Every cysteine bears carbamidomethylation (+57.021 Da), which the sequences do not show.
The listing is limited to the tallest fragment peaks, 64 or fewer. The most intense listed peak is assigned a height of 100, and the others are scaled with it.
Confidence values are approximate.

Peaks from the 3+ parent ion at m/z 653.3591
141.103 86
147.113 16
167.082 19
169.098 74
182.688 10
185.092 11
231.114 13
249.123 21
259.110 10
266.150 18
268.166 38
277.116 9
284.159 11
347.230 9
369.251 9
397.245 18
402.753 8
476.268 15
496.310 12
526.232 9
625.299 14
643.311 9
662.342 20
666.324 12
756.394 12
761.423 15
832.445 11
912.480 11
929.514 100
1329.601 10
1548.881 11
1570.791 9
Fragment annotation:
* 147.113 = y1 +K
* 347.230 = y3 +TV
* 476.268 = y4 +E
* 662.342 = y5 +W
* 761.423 = y6 +V
* 832.445 = y7 +A
* 929.514 = y8 +P
* 277.116 = b2 +EF
* 259.110 = b2-H2O
* 643.311 = b6-H2O
* 756.394 = b7-H2O
* 912.480 = b9-H2O
* 249.123 = a2
* 266.150 = int. PSV-H2O
* 268.166 = int. VPA
* 284.159 = int. PSV
* 369.251 = int. VLVG
* 397.245 = int. PSVL
* 496.310 = int. PSVLV
Call: EFTPSVLVGVPAVWETVK, probability 90%
Modified residues: none
Monoisotopic mass: 1957.0561 Da
Cleavages seen: 8 of 17
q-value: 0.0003
Protein: AMP-dependent synthetase/ligase domain-containing protein (SMACR_01764, A0A8S9A0U6)
Position in protein: 362-379
Residues whose order the peaks leave open: E1-F2, T3-V10, T16-V17

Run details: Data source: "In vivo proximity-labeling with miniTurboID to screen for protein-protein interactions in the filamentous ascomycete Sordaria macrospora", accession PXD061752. Species: Sordaria macrospora. Proximity labeling (BioID) with a smaller miniTurboID biotin ligase was tested in the filamentous fungus Sordaria macrospora, using the STRIPAK interactor SCI1 as bait. Strains expressing SCI1-TurboID, SCI1-miniTurboID (complementing a sci1 deletion) or free TurboID (control) were grown in three biological replicates, and biotinylated proteins were enriched and identified by label-free LC-MS. Experimental condition: material: mycelium, biotin affinity-enriched proteins; medium: Biomalt maize medium. Proteolytic enzyme: trypsin. MS instrument: Q Exactive HF. Fragment m/z values are singly charged equivalents where a charge could be assigned, and as recorded otherwise.